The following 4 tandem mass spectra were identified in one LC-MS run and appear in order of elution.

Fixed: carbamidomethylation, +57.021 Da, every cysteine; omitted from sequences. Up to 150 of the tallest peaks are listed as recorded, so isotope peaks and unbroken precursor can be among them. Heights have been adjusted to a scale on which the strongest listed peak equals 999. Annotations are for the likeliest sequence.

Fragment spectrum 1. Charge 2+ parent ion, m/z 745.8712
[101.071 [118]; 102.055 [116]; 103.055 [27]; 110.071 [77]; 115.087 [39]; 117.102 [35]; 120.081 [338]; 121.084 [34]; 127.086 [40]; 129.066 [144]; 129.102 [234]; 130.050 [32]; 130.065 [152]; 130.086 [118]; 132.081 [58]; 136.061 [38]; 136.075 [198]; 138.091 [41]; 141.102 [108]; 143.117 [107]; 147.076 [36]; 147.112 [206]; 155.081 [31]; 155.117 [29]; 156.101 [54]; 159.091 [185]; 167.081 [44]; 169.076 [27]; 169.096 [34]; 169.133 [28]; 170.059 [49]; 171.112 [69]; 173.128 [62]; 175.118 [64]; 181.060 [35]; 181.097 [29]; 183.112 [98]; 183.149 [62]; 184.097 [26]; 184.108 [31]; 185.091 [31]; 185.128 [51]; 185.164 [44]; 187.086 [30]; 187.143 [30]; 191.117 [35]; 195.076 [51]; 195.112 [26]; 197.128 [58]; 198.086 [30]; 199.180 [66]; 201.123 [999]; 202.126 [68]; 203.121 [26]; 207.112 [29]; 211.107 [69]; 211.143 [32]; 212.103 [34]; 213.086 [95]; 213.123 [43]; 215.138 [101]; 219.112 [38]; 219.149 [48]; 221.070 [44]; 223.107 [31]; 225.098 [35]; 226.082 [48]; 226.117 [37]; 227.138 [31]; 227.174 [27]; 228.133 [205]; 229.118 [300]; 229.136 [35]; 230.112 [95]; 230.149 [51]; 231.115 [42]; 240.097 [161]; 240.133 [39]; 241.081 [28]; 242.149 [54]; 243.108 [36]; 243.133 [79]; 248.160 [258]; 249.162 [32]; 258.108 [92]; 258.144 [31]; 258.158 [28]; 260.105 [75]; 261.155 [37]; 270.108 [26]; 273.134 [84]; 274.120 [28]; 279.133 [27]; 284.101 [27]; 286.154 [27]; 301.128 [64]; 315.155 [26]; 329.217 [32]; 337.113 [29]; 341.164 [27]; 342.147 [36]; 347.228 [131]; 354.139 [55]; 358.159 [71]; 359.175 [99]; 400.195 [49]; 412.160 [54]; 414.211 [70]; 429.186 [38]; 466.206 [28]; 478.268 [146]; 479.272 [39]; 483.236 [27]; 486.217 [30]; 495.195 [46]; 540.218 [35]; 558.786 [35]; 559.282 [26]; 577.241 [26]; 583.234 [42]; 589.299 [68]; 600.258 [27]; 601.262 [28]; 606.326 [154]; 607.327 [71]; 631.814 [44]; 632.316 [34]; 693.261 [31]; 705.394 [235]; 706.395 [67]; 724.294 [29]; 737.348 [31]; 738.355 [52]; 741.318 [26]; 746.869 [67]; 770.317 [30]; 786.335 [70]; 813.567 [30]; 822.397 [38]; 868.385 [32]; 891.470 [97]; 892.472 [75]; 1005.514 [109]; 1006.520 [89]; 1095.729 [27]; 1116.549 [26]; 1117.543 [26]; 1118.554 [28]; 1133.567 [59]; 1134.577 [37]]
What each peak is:
- y1, 147.112
- y2, 248.160
- y3, 347.228
- y4, 478.268
- y5, 606.326
- y6, 705.394
- y7, 891.470
- y8, 1005.514
- y9, 1133.567
- y10^2, 631.814
- b2, 229.118
- b3, 358.159
- b4, 486.217
- b5, 600.258
- b6, 786.335
- y1-H2O, 129.102
- y1-NH3, 130.086
- y2-H2O, 230.149
- y3-H2O, 329.217
- y5-NH3, 589.299
- y9-NH3, 1116.549
- b2-H2O, 211.107
- b5-NH3, 583.234
- b7-NH3, 868.385
- a2, 201.123
- prec-NH3^2, 737.348
- internal-MV-CO, 203.121
- internal-LE-CO, 215.138
- internal-VQ, 228.133
- internal-EQ-CO, 230.112
- internal-MV, 231.115
- internal-EQ-H2O, 240.097
- internal-QN, 243.108
- internal-LE, 243.133
- internal-EQ, 258.108
- internal-WV-CO, 258.158
- internal-QM, 260.105
- internal-NW-CO, 273.134
- internal-WV, 286.154
- internal-NW, 301.128
- internal-VQM, 359.175
- internal-NWV, 400.195
- internal-WVQ, 414.211
- internal-QNW, 429.186
- Imm-Q, 101.071
- Imm-E, 102.055
- Imm-W, 159.091
- a2 M+1, 202.126
- internal-VQ M+1, 229.136
- y2 M+1, 249.162
- y4 M+1, 479.272
- y5 M+1, 607.327
- y10^2 M+1, 632.316
- y6 M+1, 706.395
- y7 M+1, 892.472
- y8 M+1, 1006.520
- y9-NH3 M+1, 1117.543
- y9-NH3 M+2, 1118.554
- y9 M+1, 1134.577
Proposed peptide: DLEQNWVQMVTK
Confidence in the match: almost certain
Could also be: none
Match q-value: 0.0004
Order not fixed by the main ion series: D1-L2

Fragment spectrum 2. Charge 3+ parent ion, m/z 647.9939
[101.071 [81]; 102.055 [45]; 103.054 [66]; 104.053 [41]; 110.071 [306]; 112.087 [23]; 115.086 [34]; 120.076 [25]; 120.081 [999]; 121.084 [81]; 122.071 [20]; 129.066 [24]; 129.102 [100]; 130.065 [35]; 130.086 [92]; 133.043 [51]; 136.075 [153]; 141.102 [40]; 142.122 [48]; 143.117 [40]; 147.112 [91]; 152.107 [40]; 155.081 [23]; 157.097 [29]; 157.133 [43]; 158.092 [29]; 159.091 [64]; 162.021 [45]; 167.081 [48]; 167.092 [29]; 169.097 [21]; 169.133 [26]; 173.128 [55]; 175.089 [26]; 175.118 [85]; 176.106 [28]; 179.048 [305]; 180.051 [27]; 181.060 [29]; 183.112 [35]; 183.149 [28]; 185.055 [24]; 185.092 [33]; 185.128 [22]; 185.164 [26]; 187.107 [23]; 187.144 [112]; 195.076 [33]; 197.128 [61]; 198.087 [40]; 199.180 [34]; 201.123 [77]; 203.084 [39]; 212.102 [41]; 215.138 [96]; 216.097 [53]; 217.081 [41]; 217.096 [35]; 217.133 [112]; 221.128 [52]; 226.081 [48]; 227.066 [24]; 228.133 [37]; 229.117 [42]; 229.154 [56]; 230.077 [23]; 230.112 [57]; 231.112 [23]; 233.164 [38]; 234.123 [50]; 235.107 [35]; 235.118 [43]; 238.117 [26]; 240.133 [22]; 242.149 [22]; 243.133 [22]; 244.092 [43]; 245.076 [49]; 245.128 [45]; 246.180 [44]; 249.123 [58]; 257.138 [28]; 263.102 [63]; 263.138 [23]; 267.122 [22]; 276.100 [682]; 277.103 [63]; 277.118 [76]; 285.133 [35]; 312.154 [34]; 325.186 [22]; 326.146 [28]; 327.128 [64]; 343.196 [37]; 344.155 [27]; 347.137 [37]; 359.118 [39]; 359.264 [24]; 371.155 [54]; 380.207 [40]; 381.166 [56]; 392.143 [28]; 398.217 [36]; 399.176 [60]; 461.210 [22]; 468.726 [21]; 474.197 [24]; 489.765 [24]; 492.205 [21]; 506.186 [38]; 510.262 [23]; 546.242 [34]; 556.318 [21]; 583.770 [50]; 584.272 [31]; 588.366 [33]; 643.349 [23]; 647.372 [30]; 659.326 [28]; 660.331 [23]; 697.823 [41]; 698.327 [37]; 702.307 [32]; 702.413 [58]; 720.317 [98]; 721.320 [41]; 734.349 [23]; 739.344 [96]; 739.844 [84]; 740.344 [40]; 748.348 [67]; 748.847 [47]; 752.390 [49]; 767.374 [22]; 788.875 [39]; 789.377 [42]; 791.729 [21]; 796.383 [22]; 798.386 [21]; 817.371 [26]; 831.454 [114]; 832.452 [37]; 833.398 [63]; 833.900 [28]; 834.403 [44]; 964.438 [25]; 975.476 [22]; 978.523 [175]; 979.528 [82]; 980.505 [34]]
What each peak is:
- y1, 147.112
- y2, 246.180
- y3, 359.264
- y5, 588.366
- y6, 702.413
- y7, 831.454
- y8, 978.523
- y8^2, 489.765
- b2, 215.138
- b6, 720.317
- b7, 817.371
- b8, 964.438
- y1-H2O, 129.102
- y1-NH3, 130.086
- y2-NH3, 229.154
- y6-NH3^2, 343.196
- b2-H2O, 197.128
- b6-H2O, 702.307
- a2, 187.144
- a7, 789.377
- internal-NTQ-H2O, 326.146
- internal-NTQ, 344.155
- internal-DEN, 359.118
- internal-FDE, 392.143
- internal-FENT, 492.205
- internal-FDEN, 506.186
- Imm-Q, 101.071
- Imm-E, 102.055
- Imm-F, 120.081
- Imm-F M+1, 121.084
- b6 M+1, 721.320
- y7 M+1, 832.452
- y8 M+1, 979.528
Proposed peptide: LTFDENPFFENTQLVK
Confidence in the match: almost certain
Could also be: none
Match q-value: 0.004
Order not fixed by the main ion series: L1-T2, F3-N6, T12-Q13

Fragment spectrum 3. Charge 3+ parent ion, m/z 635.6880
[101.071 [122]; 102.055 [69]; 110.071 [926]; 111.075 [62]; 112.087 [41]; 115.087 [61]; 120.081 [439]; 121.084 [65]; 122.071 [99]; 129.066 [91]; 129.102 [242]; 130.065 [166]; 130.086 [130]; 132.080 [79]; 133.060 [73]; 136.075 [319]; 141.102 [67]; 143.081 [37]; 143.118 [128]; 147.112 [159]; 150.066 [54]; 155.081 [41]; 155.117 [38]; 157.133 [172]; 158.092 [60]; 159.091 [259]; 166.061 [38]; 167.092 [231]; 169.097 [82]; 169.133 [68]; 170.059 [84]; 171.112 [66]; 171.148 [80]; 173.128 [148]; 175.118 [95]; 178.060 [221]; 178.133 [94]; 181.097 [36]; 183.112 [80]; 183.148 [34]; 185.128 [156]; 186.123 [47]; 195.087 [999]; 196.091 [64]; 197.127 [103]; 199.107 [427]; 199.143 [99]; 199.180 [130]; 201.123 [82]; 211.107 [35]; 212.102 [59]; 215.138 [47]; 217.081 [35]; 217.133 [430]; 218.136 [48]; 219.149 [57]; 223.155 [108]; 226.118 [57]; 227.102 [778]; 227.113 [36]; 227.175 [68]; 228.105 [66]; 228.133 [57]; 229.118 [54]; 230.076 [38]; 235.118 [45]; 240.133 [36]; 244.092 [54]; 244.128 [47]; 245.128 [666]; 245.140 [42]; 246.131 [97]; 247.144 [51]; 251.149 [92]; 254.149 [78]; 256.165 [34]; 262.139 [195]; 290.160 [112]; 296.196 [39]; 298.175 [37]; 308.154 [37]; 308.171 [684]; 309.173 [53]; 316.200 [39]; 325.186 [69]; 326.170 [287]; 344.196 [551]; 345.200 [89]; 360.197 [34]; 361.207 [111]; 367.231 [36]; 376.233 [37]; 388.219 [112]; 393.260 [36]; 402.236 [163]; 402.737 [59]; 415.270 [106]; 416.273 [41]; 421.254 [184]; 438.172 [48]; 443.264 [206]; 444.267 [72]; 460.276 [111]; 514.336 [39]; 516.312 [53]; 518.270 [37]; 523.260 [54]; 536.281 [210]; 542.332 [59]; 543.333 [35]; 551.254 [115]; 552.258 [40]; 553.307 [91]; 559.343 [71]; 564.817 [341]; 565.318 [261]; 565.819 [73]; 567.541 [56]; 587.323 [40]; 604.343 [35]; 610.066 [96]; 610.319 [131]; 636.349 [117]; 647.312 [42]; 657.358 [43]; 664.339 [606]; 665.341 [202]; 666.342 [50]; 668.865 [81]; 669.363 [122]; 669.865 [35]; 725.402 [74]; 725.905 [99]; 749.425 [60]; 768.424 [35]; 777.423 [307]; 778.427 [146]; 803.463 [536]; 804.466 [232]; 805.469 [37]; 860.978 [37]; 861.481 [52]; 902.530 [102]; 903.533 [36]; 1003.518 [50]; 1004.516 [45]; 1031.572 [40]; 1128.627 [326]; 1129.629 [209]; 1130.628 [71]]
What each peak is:
- y1, 147.112
- y2, 262.139
- y3, 361.207
- y4, 460.276
- y5, 559.343
- y7, 803.463
- y7^2, 402.236
- y8, 902.530
- y9, 1031.572
- y10, 1128.627
- y10^2, 564.817
- b2, 195.087
- b3, 308.171
- b4, 421.254
- b5, 536.281
- b6, 664.339
- b7, 777.423
- b9, 1003.518
- y1-H2O, 129.102
- y1-NH3, 130.086
- y2-H2O, 244.128
- b3-H2O, 290.160
- b5-H2O, 518.270
- b6-NH3, 647.312
- a2, 167.092
- a4, 393.260
- a6, 636.349
- a7, 749.425
- internal-VP-CO, 169.133
- internal-VV-CO, 171.148
- internal-VP, 197.127
- internal-PE-CO, 199.107
- internal-VV, 199.143
- internal-II-CO, 199.180
- internal-ID-CO, 201.123
- internal-PF-CO, 217.133
- internal-FV-CO, 219.149
- internal-HI-CO, 223.155
- internal-PE, 227.102
- internal-II, 227.175
- internal-ID, 229.118
- internal-DQ, 244.092
- internal-PF, 245.128
- internal-FV, 247.144
- internal-HI, 251.149
- internal-PEV, 326.170
- internal-VPF, 344.196
- internal-VPFV, 443.264
- internal-PFVVV, 542.332
- internal-PFVVVD, 657.358
- internal-PEVPFV, 669.363
- Imm-Q, 101.071
- Imm-E, 102.055
- Imm-H, 110.071
- Imm-F, 120.081
- Imm-H M+1, 111.075
- Imm-F M+1, 121.084
- b2 M+1, 196.091
- internal-PF-CO M+1, 218.136
- internal-PE M+1, 228.105
- internal-PF M+1, 246.131
- b3 M+1, 309.173
- internal-VPF M+1, 345.200
- y7^2 M+1, 402.737
- internal-VPFV M+1, 444.267
- internal-PFVVV M+1, 543.333
- y10^2 M+1, 565.318
- y10^2 M+2, 565.819
- b6 M+1, 665.341
- b6 M+2, 666.342
- b7 M+1, 778.427
- y7 M+1, 804.466
- y7 M+2, 805.469
- y8 M+1, 903.533
- b9 M+1, 1004.516
- y10 M+1, 1129.629
- y10 M+2, 1130.628
Proposed peptide: GHIIDQIPEVPFVVVDK
Confidence in the match: almost certain
Could also be: none
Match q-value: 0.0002
Order not fixed by the main ion series: G1-H2, P11-F12

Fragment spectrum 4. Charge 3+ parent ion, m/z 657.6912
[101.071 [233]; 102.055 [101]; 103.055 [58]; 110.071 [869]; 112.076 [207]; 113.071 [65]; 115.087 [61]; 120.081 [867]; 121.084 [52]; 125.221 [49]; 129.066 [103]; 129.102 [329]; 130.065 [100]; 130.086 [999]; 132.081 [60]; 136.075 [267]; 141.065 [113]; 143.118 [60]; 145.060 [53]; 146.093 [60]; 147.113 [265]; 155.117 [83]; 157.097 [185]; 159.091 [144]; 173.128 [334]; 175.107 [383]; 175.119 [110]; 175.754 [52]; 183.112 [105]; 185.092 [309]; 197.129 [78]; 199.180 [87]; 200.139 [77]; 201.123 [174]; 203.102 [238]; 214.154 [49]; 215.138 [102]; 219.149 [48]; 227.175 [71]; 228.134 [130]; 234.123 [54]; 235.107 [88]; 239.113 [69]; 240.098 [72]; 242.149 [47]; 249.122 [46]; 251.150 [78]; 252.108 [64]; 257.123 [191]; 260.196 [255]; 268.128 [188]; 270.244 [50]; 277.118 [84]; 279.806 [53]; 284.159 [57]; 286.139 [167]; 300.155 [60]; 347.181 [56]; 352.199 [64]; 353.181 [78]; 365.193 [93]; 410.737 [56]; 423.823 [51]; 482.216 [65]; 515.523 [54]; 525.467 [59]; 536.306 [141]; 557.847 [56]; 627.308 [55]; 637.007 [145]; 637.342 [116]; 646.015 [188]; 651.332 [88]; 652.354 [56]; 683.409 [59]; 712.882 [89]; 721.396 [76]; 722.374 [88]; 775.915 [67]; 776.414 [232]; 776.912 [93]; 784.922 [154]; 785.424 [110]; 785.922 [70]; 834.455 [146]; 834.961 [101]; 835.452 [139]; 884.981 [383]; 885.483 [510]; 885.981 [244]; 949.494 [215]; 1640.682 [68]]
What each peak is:
- y1, 147.113
- y2, 260.196
- y4, 536.306
- y5, 651.332
- y6, 722.374
- y8, 949.494
- y13^2, 784.922
- y14^2, 834.455
- y15^2, 884.981
- b2, 203.102
- y1-H2O, 129.102
- y1-NH3, 130.086
- y13-H2O^2, 775.915
- y13-NH3^2, 776.414
- b2-H2O, 185.092
- b3-H2O, 286.139
- b12-NH3^2, 652.354
- a2, 175.107
- internal-TV-CO, 173.128
- internal-TV-H2O, 183.112
- internal-IL-CO, 199.180
- internal-VQ-CO, 200.139
- internal-TV, 201.123
- internal-QI-CO, 214.154
- internal-IL, 227.175
- internal-VQ, 228.134
- internal-QI, 242.149
- internal-FE-CO, 249.122
- internal-LH, 251.150
- internal-HN, 252.108
- internal-QQ, 257.123
- internal-FE, 277.118
- internal-IAD, 300.155
- internal-LHN, 365.193
- Imm-Q, 101.071
- Imm-E, 102.055
- Imm-H, 110.071
- Imm-F, 120.081
- Imm-F M+1, 121.084
- y13-NH3^2 M+1, 776.912
- y13^2 M+1, 785.424
- y13^2 M+2, 785.922
- y14^2 M+1, 834.961
- y15^2 M+1, 885.483
- y15^2 M+2, 885.981
Proposed peptide: TTTVQQILHNIADFELK
Confidence in the match: almost certain
Could also be: none
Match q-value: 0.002
Order not fixed by the main ion series: Q5-H9, N10-I11, F14-E15

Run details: The sample material stems from Brugia malayi. The sample: material: microfilariae; time: microfilariae; treatment: PNGase F deglycosylation in 18O water; extract: total tryptic peptides (no enrichment). Digested with trypsin. Mass spectrometer Q Exactive, fragmentation HCD.